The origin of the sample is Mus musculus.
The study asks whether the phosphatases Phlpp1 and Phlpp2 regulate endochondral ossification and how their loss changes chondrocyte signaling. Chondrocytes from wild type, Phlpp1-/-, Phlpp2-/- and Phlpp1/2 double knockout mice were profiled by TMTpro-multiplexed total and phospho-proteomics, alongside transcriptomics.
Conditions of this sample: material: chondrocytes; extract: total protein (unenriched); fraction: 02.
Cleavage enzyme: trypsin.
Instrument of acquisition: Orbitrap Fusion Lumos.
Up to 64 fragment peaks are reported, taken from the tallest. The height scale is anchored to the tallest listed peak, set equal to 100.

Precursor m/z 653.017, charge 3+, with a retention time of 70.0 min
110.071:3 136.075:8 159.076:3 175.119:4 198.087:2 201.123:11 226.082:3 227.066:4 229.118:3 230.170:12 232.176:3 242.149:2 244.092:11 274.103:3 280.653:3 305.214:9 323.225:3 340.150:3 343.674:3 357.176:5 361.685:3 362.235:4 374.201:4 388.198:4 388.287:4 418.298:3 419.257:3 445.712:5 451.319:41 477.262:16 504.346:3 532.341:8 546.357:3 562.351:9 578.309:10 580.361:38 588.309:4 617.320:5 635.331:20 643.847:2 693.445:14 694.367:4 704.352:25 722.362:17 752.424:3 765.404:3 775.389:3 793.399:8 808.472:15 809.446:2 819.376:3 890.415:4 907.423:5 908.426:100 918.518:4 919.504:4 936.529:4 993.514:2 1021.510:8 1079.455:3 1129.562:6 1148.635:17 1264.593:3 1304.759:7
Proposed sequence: (tmtpro)-GDTGSADIQDLEK(tmtpro) [confident, 99%]
Molecular formula: C70[13C]14H139N17[15N]4O31
Intensity explained: 74%
Source protein: Signal recognition particle receptor subunit beta (Srprb, P47758)
Residues: 251-263
Protein's organism: Mus musculus
Order not shown by the fragments: none
Annotated peaks: TG internal 159.076, DI-CO internal 201.123, DI internal 229.118, IQ internal 242.149, QD internal 244.092, DTG internal 274.103, cleaved tag 305.214, DIQ internal 357.176, b_1 362.235, y_1 451.319, b_2 477.262, y_2-H2O 562.351, b_3 578.309, y_2 580.361, b_4-H2O 617.320, b_4 635.331, y_3 693.445, a_5 694.367, b_5-H2O 704.352, b_5 722.362, a_6 765.404, b_6-H2O 775.389, b_6 793.399, y_4 808.472, b_7-H2O 890.415, b_7 908.426, y_5-H2O 918.518, y_5-NH3 919.504, y_5 936.529, a_8 993.514, b_8 1021.510, b_10 1264.593